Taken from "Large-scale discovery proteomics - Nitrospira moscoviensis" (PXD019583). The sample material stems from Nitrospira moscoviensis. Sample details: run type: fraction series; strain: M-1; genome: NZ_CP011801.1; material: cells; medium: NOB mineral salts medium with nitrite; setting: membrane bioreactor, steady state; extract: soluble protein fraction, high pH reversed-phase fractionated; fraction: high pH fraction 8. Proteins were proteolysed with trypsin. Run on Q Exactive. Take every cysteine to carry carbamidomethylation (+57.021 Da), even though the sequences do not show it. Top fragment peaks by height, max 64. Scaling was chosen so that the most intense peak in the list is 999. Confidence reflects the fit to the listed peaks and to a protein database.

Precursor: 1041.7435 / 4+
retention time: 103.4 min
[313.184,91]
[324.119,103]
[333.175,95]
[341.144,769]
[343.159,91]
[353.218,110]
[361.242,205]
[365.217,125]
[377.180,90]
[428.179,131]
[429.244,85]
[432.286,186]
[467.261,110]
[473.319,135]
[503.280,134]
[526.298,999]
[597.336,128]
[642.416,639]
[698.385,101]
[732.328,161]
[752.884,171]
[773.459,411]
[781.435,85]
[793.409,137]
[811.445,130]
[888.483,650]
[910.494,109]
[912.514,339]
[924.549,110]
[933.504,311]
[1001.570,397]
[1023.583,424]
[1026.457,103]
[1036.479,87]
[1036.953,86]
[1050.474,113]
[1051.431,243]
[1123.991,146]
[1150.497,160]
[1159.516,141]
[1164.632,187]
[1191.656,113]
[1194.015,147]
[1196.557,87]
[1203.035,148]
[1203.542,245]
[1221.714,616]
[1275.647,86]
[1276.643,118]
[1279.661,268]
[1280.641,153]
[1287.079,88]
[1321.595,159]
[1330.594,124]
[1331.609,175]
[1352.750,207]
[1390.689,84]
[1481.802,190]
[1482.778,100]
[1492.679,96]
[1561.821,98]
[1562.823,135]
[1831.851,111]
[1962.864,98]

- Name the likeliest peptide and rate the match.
    YNVCDYVHVEGPLDAVMHFASPASPQDYLDMPIATLK	firm

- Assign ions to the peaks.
  y3 at 361.242; y4 at 432.286; y6 at 642.416; y7 at 773.459; y8 at 888.483; y9 at 1001.570; y10 at 1164.632; y11 at 1279.661; y13++ at 752.884; b3 at 377.180; b8 at 1051.431; b9 at 1150.497; b16 at 1831.851; b17 at 1962.864; b18++ at 1050.474; b19++ at 1123.991; b20++ at 1159.516; b21++ at 1203.035; b23++ at 1287.079; b24++ at 1330.594; y12-NH3 at 1390.689; b21-H2O++ at 1194.015; b24-H2O++ at 1321.595; internal PQD at 341.144; internal SPAS at 343.159; internal SPQD at 428.179; b21++ isotope at 1203.542